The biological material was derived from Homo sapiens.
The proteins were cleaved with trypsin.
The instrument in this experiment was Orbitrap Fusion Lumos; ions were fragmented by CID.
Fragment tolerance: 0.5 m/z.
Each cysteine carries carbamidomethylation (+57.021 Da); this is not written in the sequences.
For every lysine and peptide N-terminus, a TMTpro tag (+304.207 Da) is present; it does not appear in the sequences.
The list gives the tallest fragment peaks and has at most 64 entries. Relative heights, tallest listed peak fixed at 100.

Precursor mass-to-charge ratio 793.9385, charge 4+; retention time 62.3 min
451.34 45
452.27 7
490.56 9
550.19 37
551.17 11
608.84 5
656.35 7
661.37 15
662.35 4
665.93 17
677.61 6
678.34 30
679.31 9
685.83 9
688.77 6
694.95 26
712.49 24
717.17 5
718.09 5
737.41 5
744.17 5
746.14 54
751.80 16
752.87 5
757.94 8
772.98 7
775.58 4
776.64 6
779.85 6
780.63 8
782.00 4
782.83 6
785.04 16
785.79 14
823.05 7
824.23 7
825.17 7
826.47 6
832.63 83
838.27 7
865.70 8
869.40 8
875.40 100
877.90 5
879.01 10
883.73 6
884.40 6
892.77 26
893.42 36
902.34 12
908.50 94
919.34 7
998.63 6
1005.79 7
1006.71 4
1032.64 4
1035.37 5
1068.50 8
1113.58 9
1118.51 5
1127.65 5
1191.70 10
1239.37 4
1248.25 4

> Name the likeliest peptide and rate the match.
ALCAEADRLQQSHPLSATQIQVK (confidence 99%)

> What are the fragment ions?
451.34 y1, 550.19 y2, 678.34 y3, 751.80 y17+++, 1035.37 b7, 893.42 b13++, 665.93 b15+++, 1248.25 b20++, 832.63 b20+++, 875.40 b21+++, 908.50 b22+++, 661.37 y3-NH3 or y15+++, 694.95 y10++ or b16+++, 1068.50 b17-NH3++ or b17-H2O++, 1191.70 b19++ or b8, 452.27 y1 iso1, 551.17 y2 iso1, 679.31 y3 iso1

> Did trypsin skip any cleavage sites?
1, namely after R8.

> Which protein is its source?
Spectrin alpha chain, non-erythrocytic 1 (SPTAN1, Q13813), residues 313 to 335.

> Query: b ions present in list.
b7, b13, b15, b20, b21 and b22.